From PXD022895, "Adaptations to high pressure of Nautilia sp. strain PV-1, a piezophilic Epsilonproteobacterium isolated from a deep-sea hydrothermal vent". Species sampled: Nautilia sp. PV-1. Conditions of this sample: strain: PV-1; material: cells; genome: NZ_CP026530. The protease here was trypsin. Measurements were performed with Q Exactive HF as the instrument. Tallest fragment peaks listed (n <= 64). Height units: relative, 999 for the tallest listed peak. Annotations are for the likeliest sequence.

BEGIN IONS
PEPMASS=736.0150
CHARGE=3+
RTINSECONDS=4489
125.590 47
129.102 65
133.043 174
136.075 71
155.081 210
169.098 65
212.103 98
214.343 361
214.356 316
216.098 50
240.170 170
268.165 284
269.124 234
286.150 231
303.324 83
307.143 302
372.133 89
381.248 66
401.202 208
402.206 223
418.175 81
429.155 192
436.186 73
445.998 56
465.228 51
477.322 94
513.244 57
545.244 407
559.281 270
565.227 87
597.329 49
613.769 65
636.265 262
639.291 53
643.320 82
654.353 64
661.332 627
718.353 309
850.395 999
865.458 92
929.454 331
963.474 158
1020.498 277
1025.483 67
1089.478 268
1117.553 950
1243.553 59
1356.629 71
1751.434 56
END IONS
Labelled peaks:
y1-H2O: 129.10
imm(C(cam)): 133.04
int(GP): 155.08
b2-NH3: 169.10
int(PN): 212.10
int(NT): 216.10
int(IGP): 268.17
int(GPN): 269.12
y2: 307.14
int(PNC(cam)): 372.13
int(PGII): 381.25
y3-H2O: 418.18
int(GPNC(cam)): 429.16
y3: 436.19
b9++: 465.23
b10++: 545.24
y10++: 559.28
y4: 565.23
b6-CH4SO: 597.33
b12-NH3++: 613.77
y5: 636.27
y11++: 639.29
b6-H2O: 643.32
b7-CH4SO: 654.35
b6: 661.33
b7: 718.35
y7: 850.40
b9: 929.45
y8: 963.47
y9: 1020.50
b10-CH4SO: 1025.48
b10: 1089.48
y10: 1117.55
b12: 1243.55
b13: 1356.63
Peptide: KGM(ox)NTIGPNC(cam)PGIITAEEC(cam)K
Chance of being right: 99%
Mods: oxidation on M3, carbamidomethylation on C10 and carbamidomethylation on C19
Error: +0.2 ppm
Explained intensity: 78%
Backbone bonds with an ion: 11 of 19
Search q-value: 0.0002
Source protein: Succinate--CoA ligase [ADP-forming] subunit alpha (sucD, B9L5I5)
Protein positions: 115-134
Measured neutral mass: 2205.023 Da
Residues whose order the peaks leave open: K1-I6, P8-N9, I14-T15, C19-K20